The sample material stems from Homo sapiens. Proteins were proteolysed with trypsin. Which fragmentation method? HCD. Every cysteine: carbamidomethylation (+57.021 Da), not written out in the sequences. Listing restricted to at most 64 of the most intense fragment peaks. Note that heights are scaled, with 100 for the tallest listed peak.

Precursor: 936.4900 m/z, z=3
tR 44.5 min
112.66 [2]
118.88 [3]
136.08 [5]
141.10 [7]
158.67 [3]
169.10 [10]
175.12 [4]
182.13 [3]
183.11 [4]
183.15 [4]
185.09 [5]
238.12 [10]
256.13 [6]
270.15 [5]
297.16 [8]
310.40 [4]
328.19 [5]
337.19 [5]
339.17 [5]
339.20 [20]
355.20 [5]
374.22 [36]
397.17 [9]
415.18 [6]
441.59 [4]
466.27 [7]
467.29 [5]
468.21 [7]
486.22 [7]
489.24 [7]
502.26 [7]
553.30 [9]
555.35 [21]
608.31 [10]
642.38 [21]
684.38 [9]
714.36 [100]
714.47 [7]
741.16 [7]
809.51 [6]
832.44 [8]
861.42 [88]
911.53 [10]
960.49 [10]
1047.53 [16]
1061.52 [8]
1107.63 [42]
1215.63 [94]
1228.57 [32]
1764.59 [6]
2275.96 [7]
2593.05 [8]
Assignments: 175.12: y1 | 374.22: y4 | 489.24: y5 | 714.36: y7 | 861.42: y8 | 960.49: y9 | 1047.53: y10 | 1215.63: y12 | 608.31: y12²⁺ | 555.35: b5 | 642.38: b6 | 911.53: b9 | 1107.63: b11 | 339.20: b3-H2O | 141.10: int(PA-CO) | 169.10: int(PA) | 185.09: int(SP) | 238.12: int(SPA-H2O) | 256.13: int(SPA) | 270.15: int(PAT) | 328.19: int(VEV) | 355.20: int(VSPA) | 415.18: int(PSET) | 466.27: int(PATPV) | 486.22: int(PSETA)
Best match: KVEVVSPATPVPSETAPASVFPQN[Deamidated]GAAR, probability 0.90
PTMs: deamidation on N24 | Formula: C124H199N33O41 | Calculated mass: 2806.4501 Da | Precursor error: -0.7 ppm | Bonds covered: 12 of 27 | Taxon: Homo sapiens | Order not fixed by the main ion series: K1-V5, P7-T9, P10-V11, P12-A16, P17-A18, P22-Q23, G25-A27